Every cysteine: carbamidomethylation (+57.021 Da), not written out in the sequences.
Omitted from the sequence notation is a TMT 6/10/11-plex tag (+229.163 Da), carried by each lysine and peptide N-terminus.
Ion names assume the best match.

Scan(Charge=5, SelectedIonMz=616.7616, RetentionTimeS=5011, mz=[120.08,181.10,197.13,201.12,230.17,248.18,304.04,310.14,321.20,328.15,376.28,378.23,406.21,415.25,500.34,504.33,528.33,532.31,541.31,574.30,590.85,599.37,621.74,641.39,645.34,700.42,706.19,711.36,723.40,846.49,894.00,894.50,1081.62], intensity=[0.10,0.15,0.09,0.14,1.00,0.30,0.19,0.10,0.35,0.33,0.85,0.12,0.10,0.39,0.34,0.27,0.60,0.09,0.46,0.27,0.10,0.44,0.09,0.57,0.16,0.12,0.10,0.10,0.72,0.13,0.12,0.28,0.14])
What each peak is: 197.13 [VP internal], 230.17 [whole tag], 310.14 [PTE-H2O internal], 321.20 [y3^2], 328.15 [PTE internal], 376.28 [y1], 415.25 [b3], 500.34 [a4], 504.33 [y2], 528.33 [b4], 532.31 [y7-H2O^2], 541.31 [y7^2], 590.85 [y8^2], 599.37 [b5], 641.39 [y3], 645.34 [GDKD internal], 700.42 [b6], 723.40 [b11^2], 894.00 [b14^2], 1081.62 [y7]
Peptide: AGGLATTGDKDILDIVPTEIHQK
Probability correct: 90%
Modifications: only the fixed ones | Formula: C128[13C]12H234N31[15N]3O42 | Calculated monoisotopic mass: 3078.7534 Da | Intensity explained: 78% | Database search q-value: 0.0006 | Order taken from the database: A1-G3, T7-D11, I12-D14, P17-I20

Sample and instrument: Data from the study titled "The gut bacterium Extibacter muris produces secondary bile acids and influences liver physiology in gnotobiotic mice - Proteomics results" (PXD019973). The analysed material came from Mus musculus. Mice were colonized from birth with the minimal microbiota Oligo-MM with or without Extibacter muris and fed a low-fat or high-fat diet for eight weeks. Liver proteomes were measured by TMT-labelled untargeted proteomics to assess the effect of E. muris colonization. Sample conditions: material: liver. The proteins underwent trypsin digestion. The measurements were made on Q Exactive HF.